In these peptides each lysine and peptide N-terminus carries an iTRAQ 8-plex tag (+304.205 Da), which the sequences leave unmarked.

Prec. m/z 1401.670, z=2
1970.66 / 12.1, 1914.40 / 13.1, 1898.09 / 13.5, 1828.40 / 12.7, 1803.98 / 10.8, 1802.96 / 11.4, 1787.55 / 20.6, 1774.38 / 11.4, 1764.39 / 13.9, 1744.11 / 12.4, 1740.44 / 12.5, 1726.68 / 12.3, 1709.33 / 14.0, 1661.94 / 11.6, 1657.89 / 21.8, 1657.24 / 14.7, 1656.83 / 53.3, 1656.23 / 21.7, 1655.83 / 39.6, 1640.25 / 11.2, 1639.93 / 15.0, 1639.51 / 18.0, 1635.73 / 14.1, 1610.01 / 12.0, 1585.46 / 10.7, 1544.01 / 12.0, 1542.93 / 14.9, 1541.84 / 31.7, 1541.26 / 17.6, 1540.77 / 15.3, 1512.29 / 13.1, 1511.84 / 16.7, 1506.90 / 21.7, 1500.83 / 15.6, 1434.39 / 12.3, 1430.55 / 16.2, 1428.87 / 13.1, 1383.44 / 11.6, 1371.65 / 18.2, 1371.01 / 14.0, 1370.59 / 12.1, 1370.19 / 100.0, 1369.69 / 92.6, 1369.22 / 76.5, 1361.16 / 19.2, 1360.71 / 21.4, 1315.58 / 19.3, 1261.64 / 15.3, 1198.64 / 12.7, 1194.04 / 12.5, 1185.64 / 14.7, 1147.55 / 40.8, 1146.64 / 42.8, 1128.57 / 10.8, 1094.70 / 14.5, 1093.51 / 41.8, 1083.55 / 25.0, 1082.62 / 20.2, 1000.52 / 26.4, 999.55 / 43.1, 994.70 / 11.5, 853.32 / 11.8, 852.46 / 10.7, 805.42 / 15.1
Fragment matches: b(4) at 805.42, y(8) at 999.55, y(8)+i at 1000.52, y(9)-18 at 1128.57, y(9) at 1146.64, y(10) at 1261.64, b(8) at 1315.58, b(9) at 1428.87, b(10) at 1541.84, b(10)+i at 1542.93, b(11)-17 at 1639.93, b(11) at 1656.83
Match: EQQN(deam)AFYEILN(deam)M(ox)PNLNEEQR
Posterior probability: 10%
Alternative assignments: EQ(deam)QNAFYEILN(deam)M(ox)PNLNEEQR - 5%; EQQ(deam)NAFYEILN(deam)M(ox)PNLNEEQR - 5%
Same sequence; the site is what is uncertain.

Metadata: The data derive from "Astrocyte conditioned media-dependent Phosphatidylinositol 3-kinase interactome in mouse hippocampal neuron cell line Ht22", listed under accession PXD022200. The material is from Mus musculus. Sample details: strain: Ht22; material: cells; extract: PI3K p85 immunoprecipitate; mixed channels: astrocyte conditioned media x3, cell-free media x3, blocking-peptide negative control. The proteins had been digested by trypsin. Tandem mass spectra were obtained on Orbitrap Fusion by means of CID fragmentation. Fragment masses are of low resolution, good to about 0.5 m/z.